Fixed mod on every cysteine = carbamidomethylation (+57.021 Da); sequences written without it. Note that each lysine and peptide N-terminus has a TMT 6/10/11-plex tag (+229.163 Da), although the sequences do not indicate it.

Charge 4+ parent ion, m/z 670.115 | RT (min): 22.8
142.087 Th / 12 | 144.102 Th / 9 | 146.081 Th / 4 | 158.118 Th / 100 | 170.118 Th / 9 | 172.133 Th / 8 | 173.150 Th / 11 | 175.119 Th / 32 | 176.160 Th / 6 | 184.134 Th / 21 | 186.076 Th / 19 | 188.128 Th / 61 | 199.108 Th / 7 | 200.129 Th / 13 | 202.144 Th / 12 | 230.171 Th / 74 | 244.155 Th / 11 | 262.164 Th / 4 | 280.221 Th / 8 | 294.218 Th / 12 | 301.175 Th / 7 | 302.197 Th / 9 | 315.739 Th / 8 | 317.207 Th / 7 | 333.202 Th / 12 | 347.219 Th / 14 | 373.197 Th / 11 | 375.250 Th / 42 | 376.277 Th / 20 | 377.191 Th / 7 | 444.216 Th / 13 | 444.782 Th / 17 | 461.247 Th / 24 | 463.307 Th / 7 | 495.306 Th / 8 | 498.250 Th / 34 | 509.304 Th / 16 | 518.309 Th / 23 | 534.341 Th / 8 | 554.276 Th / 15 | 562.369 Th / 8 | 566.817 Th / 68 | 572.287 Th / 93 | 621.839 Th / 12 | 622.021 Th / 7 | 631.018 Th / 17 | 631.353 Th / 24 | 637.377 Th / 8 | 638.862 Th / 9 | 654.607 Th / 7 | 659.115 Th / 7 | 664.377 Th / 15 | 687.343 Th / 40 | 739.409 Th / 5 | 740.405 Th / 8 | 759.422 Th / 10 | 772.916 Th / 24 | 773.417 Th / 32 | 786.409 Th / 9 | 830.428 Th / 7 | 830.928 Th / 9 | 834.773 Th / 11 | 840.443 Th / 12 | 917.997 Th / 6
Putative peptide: KATEEDGSEQKVPEATNR picked at isotope +1 (0.80) / something else (0.20)
Neutral mass: 2676.431 Da (M+1 peak)
Peak labels: 175.119 (y(1)), 230.171 (whole tag), 294.218 (b(1)²⁺), 444.216 (y(4)-NH3), 444.782 (b(4)²⁺), 461.247 (y(4)), 509.304 (b(5)²⁺), 566.817 (b(6)²⁺), 631.018 (b(11)³⁺), 631.353 (b(11)³⁺ 13C), 687.343 (y(6)), 739.409 (b(14)³⁺), 772.916 (y(12)²⁺), 773.417 (y(12)²⁺ 13C), 786.409 (y(7)), 830.428 (y(13)²⁺), 830.928 (y(13)²⁺ 13C)

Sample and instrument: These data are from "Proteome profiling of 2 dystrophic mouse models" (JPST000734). Biological source: Mus musculus. Sample details: strain: C57BL/6 background; material: tibialis anterior muscle; health: mixed: healthy and Duchenne muscular dystrophy models; time: 16 weeks of age; multiplexed genotypes: wild type, mdx, mdx52 (3 mice each); fraction: IEF fraction 54. Enzyme used for proteolysis: trypsin. Acquisition details: instrument Q Exactive, fragmentation HCD.